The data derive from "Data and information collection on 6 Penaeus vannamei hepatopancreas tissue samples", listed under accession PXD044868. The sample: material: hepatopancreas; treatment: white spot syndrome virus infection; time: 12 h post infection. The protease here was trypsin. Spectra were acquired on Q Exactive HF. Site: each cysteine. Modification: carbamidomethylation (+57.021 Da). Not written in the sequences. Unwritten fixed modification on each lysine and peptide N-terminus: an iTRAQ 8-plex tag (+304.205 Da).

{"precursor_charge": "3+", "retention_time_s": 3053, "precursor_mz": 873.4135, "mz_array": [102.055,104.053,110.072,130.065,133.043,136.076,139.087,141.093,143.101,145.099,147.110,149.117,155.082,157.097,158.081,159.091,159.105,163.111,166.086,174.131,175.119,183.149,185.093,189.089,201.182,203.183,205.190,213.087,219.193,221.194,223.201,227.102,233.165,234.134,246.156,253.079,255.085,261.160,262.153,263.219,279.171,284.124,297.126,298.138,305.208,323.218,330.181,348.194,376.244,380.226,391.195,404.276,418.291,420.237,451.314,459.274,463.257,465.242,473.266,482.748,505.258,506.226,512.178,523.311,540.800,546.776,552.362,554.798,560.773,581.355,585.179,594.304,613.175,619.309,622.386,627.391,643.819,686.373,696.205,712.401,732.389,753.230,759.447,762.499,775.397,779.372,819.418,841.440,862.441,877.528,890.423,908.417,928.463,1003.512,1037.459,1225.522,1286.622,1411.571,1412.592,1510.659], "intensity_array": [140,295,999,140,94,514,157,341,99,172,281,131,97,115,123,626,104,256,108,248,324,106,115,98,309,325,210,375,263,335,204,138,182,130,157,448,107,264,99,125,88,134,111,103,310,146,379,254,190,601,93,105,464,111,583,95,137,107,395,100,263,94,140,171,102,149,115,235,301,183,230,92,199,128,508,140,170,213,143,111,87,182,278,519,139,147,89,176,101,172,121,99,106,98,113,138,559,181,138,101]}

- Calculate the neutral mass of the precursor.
  2617.219 Da [(m/z − 1.00728) × 3].

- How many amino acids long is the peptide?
  A total of 20 residues.

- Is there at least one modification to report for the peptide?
  No.

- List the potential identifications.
  AFVHWYVGEGMEEGEFAEAR
How sure: 0.99

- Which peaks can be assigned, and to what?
  y1 +R = 175.12, y2 +A = 246.16, y7 = 779.37, y8 +E = 908.42, y9 +E = 1037.46, y11 +GM = 1225.52, y13 +GE = 1411.57, y14 +V = 1510.66, b1 +A = 376.24, b2 +F = 523.31, b3 +V = 622.39, b4 +H = 759.45, b4²⁺ = 380.23, b5²⁺ +W = 473.27, b6²⁺ +Y = 554.80, immonium E = 102.06, immonium M = 104.05, immonium H = 110.07, immonium Y = 136.08, immonium W = 159.09

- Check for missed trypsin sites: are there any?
  No site was missed.

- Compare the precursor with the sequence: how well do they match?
  By calculation the m/z is 873.4144, which means an error of -1.1 ppm.

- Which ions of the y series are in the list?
  y1, y2, y7, y8, y9, y11, y13 and y14.

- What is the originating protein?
  Tubulin alpha chain (A0A1R7T364), residues 403 to 422.